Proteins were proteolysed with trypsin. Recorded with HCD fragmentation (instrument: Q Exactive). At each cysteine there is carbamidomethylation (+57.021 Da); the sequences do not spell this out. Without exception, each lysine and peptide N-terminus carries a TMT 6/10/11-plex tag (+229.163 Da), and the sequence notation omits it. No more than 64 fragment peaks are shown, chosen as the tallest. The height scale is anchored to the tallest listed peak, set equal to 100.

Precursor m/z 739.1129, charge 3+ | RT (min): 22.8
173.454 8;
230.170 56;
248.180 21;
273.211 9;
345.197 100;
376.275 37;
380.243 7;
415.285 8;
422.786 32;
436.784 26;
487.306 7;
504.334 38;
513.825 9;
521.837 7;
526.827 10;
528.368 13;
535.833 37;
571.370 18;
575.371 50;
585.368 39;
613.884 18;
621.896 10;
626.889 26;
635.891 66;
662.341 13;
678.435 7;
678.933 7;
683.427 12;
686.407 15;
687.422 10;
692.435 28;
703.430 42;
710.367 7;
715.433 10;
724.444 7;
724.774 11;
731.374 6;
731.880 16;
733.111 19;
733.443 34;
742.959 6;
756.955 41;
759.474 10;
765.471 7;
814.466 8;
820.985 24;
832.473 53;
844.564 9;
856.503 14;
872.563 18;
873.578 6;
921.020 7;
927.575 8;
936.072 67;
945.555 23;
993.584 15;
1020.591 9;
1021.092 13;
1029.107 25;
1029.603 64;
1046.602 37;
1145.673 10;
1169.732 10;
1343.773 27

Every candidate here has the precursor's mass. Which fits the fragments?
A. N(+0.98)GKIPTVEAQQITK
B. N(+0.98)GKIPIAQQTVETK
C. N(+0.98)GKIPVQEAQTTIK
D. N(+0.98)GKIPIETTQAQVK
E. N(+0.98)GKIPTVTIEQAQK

E

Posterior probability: 99%
Fragment ions: 230.170 (cleaved tag), 345.197 (b1), 376.275 (y1), 380.243 (b3²⁺), 415.285 (int. GK), 436.784 (b4²⁺), 487.306 (y2-NH3), 504.334 (y2), 526.827 (b6-H2O²⁺), 528.368 (int. GKI), 535.833 (b6²⁺), 575.371 (y3), 585.368 (b7²⁺), 626.889 (b8-H2O²⁺), 635.891 (b8²⁺), 683.427 (b9-H2O²⁺), 686.407 (y4-NH3), 692.435 (b9²⁺), 703.430 (y4), 733.111 (precursor-H2O³⁺), 733.443 (precursor-NH3³⁺), 756.955 (b10²⁺), 759.474 (b3), 814.466 (y5-H2O), 820.985 (b11²⁺), 832.473 (y5), 844.564 (a4), 856.503 (b12²⁺), 872.563 (b4), 936.072 (y13²⁺), 945.555 (y6), 1046.602 (y7), 1145.673 (y8), 1169.732 (b7), 1343.773 (y10)